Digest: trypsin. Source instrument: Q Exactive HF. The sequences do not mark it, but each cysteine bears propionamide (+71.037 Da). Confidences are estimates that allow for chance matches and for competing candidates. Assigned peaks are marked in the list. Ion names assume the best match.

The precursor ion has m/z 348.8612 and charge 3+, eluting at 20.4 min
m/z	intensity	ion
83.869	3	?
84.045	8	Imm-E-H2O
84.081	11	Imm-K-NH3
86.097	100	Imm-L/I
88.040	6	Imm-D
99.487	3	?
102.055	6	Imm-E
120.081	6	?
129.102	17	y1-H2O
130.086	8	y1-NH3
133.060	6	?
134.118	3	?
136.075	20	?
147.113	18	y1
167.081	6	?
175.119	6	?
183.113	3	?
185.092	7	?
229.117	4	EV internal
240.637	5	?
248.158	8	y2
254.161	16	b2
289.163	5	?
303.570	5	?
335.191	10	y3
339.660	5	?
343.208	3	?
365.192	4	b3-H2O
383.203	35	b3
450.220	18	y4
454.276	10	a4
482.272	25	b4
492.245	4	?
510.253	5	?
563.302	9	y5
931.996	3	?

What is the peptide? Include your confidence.
1. RPEVLDSTK (very strong, 99%)

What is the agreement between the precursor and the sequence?
By calculation the m/z is 348.8610, which means an error of +0.6 ppm.

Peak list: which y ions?
y1, y2, y3, y4 and y5.